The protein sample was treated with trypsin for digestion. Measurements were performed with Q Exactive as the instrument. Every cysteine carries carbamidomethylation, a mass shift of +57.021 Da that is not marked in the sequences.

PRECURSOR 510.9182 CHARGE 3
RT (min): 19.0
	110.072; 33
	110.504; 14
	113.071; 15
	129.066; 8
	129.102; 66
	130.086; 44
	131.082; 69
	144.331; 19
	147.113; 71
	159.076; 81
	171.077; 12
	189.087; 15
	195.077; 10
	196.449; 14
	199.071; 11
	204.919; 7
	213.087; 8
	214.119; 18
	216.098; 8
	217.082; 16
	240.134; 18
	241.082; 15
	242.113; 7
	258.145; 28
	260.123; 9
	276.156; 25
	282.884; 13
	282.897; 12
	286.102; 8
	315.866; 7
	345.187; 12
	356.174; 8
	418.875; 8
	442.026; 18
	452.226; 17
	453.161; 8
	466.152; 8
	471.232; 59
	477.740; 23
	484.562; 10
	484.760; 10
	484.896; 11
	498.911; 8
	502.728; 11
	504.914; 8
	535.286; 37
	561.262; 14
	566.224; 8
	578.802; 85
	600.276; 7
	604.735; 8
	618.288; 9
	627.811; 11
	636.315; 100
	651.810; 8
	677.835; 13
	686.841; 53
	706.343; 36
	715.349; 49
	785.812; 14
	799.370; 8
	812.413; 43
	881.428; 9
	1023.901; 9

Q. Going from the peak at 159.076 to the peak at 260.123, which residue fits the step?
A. The separation is 101.047, consistent with threonine (T) at residue mass 101.048.

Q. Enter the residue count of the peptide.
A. It has 15 residues.

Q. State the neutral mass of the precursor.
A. With 1.00728 as the proton mass, (m/z − 1.00728) × 3 = 1529.733 Da.

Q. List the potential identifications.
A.
1. TGTDSTRPPSGPTEK - 0.99

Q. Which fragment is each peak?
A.
147.113  y1
276.156  y2
812.413  y8
484.760  y9(2+)
535.286  y10(2+)
578.802  y11(2+)
636.315  y12(2+)
686.841  y13(2+)
159.076  b2
260.123  b3
129.102  y1-H2O
130.086  y1-NH3
258.145  y2-H2O
677.835  y13-H2O(2+)
706.343  y14-H2O(2+)
242.113  b3-H2O
131.082  a2
504.914  parent-H2O(3+)
171.077  int(ST-H2O)
189.087  int(ST)
199.071  int(TD-H2O)
217.082  int(TD)
345.187  int(STR)

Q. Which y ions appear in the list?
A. y1, y2, y8, y9, y10, y11, y12 and y13.

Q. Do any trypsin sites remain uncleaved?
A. None present.

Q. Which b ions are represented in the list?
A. b2 and b3.